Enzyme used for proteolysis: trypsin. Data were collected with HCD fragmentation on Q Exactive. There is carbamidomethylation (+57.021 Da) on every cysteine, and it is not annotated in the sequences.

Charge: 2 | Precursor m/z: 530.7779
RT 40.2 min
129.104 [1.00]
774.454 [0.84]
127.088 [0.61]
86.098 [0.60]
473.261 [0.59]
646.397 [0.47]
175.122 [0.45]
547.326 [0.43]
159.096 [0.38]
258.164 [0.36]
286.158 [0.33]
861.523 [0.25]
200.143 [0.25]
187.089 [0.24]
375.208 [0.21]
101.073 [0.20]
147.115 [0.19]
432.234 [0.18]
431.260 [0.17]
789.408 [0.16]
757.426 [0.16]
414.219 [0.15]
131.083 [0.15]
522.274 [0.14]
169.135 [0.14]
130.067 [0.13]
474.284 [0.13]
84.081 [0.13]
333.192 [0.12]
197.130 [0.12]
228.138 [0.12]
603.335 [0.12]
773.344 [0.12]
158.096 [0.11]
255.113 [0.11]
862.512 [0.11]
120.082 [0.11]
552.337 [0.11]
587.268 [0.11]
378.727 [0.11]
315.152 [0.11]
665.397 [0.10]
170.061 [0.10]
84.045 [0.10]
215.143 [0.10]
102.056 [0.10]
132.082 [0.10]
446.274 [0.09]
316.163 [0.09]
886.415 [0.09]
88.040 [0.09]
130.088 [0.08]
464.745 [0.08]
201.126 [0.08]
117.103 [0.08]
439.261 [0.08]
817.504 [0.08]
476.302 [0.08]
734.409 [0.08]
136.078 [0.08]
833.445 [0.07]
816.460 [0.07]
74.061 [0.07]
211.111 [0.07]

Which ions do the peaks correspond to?
y1 +R = 175.12, y3 +WL = 474.28, y4 +E = 603.34, y5 +W = 789.41, y6++ +R = 473.26, b4 = 587.27, b5 +W = 773.34, b6 +L = 886.42, y1-NH3 = 158.10, y6-NH3++ = 464.75, b2-NH3 = 255.11, a1 = 88.04, imm. E-H2O = 84.05, imm. L/I = 86.10, imm. E = 102.06

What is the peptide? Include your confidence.
DRWEWLR, firm

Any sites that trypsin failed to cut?
1 skipped, after R2.

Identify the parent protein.
Spectrin beta chain, non-erythrocytic 1 (SPTBN1, Q01082), residues 2008 to 2014.